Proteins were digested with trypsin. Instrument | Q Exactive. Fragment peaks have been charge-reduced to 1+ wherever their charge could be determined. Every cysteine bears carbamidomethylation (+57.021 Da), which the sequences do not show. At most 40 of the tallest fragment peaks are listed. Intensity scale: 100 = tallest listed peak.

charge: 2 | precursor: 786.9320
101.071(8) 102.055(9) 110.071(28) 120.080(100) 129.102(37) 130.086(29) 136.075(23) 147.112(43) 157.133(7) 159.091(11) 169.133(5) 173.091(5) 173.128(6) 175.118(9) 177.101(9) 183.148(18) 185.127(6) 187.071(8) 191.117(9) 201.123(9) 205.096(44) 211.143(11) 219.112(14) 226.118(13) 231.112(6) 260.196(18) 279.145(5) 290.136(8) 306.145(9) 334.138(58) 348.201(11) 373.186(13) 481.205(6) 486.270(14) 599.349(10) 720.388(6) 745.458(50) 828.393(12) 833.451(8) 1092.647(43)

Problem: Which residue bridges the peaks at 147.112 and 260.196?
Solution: The separation is 113.084, consistent with leucine or isoleucine (L/I) at residue mass 113.084.

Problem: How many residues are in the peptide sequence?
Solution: Peptide length = 13 residues.

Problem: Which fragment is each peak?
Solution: {"147.112": "y1", "260.196": "y2", "745.458": "y6", "1092.647": "y9", "205.096": "b2", "334.138": "b3", "481.205": "b4", "828.393": "b7", "129.102": "y1-H2O", "130.086": "y1-NH3", "177.101": "a2", "306.145": "a3", "183.148": "int(PI-CO)", "187.071": "int(GE)", "211.143": "int(PI)", "226.118": "int(PQ)", "348.201": "int(PIH)", "373.186": "int(PQF)", "486.270": "int(PQFL)", "599.349": "int(PQFLI)", "101.071": "Imm-Q", "102.055": "Imm-E", "110.071": "Imm-H", "120.080": "Imm-F"}

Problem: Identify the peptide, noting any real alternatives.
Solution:
1. FGEFPIHPQFLIK [very strong, 99%]

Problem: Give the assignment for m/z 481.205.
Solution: The peak at m/z 481.205 is the ion b4, which here means the first 4 residues (FGEF), charge 1+.